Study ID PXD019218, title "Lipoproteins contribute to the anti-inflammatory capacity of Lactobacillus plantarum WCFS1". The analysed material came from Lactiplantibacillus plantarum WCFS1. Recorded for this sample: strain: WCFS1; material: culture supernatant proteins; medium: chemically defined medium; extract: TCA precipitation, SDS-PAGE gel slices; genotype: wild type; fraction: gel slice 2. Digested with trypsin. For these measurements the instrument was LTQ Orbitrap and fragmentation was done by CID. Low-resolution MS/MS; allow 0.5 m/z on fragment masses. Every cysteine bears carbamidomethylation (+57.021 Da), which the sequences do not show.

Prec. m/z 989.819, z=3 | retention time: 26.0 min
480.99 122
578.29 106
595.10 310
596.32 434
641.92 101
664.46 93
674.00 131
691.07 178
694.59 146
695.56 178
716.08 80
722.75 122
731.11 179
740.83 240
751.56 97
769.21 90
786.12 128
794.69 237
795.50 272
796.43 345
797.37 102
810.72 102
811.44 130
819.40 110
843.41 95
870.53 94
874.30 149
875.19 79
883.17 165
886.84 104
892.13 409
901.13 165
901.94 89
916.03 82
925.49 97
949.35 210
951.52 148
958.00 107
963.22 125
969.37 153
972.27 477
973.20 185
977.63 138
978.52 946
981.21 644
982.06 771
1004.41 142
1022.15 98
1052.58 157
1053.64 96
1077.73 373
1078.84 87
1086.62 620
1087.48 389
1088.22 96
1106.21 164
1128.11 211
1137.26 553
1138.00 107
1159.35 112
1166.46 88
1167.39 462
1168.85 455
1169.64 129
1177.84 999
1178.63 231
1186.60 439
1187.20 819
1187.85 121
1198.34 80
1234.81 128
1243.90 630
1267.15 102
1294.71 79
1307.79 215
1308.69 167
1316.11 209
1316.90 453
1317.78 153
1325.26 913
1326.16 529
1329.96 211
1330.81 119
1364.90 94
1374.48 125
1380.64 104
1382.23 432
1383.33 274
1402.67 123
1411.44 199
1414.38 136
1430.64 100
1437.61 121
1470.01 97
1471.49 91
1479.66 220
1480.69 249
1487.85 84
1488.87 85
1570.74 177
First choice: TTTIHNAPDATSAVVGTYNAGETVNYNGK via the M+1 peak
Posterior probability: 0.45
Other candidates: TTTIHNAPDATSAVVGTYNAGETVNYN(deam)GK (confidence 0.40); TTTIHNAPDATSAVVGTYNAGETVN(deam)YNGK (confidence 0.05)
Taxon: Lactiplantibacillus plantarum
Identified fragments, taking the likeliest candidate: 480.99 -> y4+, 595.10 -> y5+, 843.41 -> y16++, 901.13 -> b18++, 958.00 -> b19++, 981.21 -> y9+, 1004.41 -> b10-H2O+, 1022.15 -> b21++ or b10+, 1086.62 -> b22++, 1137.26 -> b23++, 1166.46 -> y11+, 1186.60 -> b24++, 1243.90 -> b25++, 1325.26 -> b26++, 1380.64 -> b14+, 1382.23 -> b27++, 1430.64 -> y13+, 1479.66 -> b15+, 1480.69 -> b15+ isotope